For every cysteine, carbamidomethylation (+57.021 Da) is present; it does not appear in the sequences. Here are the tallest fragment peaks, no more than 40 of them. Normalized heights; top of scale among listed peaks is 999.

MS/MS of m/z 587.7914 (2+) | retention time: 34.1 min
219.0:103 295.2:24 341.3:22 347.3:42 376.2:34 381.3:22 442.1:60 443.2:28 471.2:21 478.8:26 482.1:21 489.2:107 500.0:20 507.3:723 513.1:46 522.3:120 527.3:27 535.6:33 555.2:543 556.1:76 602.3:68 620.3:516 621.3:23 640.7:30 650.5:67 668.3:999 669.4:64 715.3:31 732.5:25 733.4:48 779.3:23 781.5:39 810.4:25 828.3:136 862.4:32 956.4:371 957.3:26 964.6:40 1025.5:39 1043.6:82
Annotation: 219.0 is y2; 295.2 is b3-H2O; 442.1 is b4; 489.2 is y5-H2O; 507.3 is y5; 527.3 is a5; 555.2 is b5; 556.1 is b5 iso1; 602.3 is y6-H2O; 620.3 is y6; 621.3 is y6 iso1; 668.3 is b6; 669.4 is b6 iso1; 715.3 is y7-H2O; 733.4 is y7; 810.4 is b7-H2O; 828.3 is b7; 862.4 is y8; 956.4 is b9; 957.3 is b9 iso1; 1025.5 is b10-H2O; 1043.6 is b10
Proposed peptide: SPQELLCGASL
Est. probability: 99%
Also possible: -
Modified residues: only the fixed ones | Chemical formula: C49H83N13O18S | Calculated mass: 1173.5700 Da | Bonds covered: 7 of 10 | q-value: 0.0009 | Neutral mass: 1173.568 Da | Residues the ladder does not order: S1-Q3, G8-A9

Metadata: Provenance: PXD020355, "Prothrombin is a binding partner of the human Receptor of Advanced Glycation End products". The material is from Homo sapiens. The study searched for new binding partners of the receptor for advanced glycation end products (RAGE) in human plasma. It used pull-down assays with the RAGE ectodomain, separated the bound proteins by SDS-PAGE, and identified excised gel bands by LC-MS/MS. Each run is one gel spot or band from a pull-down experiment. Sample conditions: material: plasma; extract: pull-down eluate, SDS-PAGE gel band, trypsin and chymotrypsin in-gel digest; fraction: gel spot 36. The protease here was trypsin. The fragmentation method was CID, and the measurements were made on LTQ Orbitrap. Fragment masses are of low resolution, good to about 0.5 m/z.